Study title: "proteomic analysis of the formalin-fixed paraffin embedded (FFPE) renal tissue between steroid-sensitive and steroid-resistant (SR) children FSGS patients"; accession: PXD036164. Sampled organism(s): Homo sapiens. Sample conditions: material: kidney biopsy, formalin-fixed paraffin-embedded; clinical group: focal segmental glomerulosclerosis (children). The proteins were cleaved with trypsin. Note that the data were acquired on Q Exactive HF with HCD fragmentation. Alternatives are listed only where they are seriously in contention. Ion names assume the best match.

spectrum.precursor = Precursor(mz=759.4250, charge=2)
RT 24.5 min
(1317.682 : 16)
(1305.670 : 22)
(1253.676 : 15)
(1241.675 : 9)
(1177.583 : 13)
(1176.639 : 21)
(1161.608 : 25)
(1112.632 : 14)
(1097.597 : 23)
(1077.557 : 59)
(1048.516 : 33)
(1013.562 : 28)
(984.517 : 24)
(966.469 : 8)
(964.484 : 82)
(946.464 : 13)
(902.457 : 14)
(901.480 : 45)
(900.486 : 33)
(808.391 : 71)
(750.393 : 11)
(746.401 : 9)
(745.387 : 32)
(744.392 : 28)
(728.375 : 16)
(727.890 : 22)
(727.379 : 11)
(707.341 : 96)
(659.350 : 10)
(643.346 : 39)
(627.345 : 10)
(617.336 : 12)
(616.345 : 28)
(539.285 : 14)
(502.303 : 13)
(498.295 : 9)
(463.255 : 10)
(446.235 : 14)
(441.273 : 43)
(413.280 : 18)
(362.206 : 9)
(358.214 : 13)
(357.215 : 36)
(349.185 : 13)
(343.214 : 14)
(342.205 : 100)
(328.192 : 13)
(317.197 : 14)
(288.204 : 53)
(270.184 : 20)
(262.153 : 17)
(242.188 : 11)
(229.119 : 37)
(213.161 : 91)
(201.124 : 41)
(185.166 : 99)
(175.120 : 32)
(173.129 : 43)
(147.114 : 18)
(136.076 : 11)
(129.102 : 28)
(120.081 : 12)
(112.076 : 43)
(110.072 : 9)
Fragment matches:
* 147.114 = y1 +K
* 362.206 = y3 +SQ
* 463.255 = y4 +T
* 707.341 = y6 +PM[+15.9949]
* 808.391 = y7 +T
* 964.484 = y8 +K[+27.9949]
* 1077.557 = y9 +I
* 539.285 = y9^2
* 1176.639 = y10 +V
* 1305.670 = y11 +E
* 213.161 = b2 +LV
* 342.205 = b3 +E
* 441.273 = b4 +V
* 129.102 = y1-H2O
* 643.346 = y6-CH4SO
* 744.392 = y7-CH4SO
* 900.486 = y8-CH4SO
* 946.464 = y8-H2O
* 1013.562 = y9-CH4SO
* 1112.632 = y10-CH4SO
* 1241.675 = y11-CH4SO
* 185.166 = a2
* 413.280 = a4
* 201.124 = VE-CO internal
* 229.119 = VE internal
* 242.188 = IK[+27.9949]-CO internal
* 270.184 = IK[+27.9949] internal
* 498.295 = EVIK[+27.9949] internal
Likeliest peptide: LVEVIK[+27.9949]TPM[+15.9949]TSQK
Probability: 0.70
Competing matches: LVEVIK[+27.9949]TP[+15.9949]MTSQK (prob. 0.20)
The peaks do not settle the modification site.
Source protein: Hydroxyacyl-coenzyme A dehydrogenase, mitochondrial (HADH, Q16836); Taxon: Homo sapiens; Measured neutral mass: 1516.835 Da